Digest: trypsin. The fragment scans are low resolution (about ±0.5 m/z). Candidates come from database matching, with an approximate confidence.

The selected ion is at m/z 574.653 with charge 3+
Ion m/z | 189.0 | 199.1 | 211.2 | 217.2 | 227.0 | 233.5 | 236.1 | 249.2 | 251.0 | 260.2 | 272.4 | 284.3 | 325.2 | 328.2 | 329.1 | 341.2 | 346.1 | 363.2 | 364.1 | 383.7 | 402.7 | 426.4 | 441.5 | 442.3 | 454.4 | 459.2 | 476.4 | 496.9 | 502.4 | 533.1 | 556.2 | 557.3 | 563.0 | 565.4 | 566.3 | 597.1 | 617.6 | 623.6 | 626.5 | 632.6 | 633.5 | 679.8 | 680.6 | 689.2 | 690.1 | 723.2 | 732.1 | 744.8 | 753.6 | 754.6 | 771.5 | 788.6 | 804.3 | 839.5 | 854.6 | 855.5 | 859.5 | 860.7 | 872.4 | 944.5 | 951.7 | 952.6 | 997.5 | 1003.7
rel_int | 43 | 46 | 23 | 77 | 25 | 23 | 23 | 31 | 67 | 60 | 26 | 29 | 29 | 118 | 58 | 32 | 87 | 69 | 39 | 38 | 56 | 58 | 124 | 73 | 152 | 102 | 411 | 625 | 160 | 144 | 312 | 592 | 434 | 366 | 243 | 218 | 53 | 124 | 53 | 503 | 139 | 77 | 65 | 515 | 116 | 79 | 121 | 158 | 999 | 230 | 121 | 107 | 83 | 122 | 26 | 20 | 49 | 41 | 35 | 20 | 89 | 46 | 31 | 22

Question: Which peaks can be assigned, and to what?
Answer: 260.2: y2 +IK; 454.4: y4 +GH; 284.3: y5^2 +L; 363.2: y7^2 +GT; 854.6: y8 +E; 951.7: y9 +P; 476.4: y9^2; 533.1: y10^2 +L; 597.1: y11^2 +K; 632.6: y12^2 +A; 689.2: y13^2 +L; 753.6: y14^2 +E; 804.3: y15^2 +T; 217.2: b2 +DT; 346.1: b3 +E; 459.2: b4 +L; 771.5: b7 +AKL; 997.5: b9 +PE; 732.1: b14^2; 788.6: b15^2 +I; 328.2: b3-18; 189.0: a2; 952.6: y9 iso1

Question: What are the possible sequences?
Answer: DTELAKLPEGTLGHIK
Confidence: 0.99

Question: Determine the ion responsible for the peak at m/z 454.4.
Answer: The peak at m/z 454.4 belongs to y4, i.e. the last 4 residues (GHIK), charge 1+.

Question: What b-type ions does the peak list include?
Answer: b2, b3, b4, b7, b9, b14 and b15.

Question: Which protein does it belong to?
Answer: Patatin-like phospholipase domain-containing protein 6 (PNPLA6, Q8IY17), residues 717 to 732.

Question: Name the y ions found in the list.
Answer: y2, y4, y5, y7, y8, y9, y10, y11, y12, y13, y14 and y15.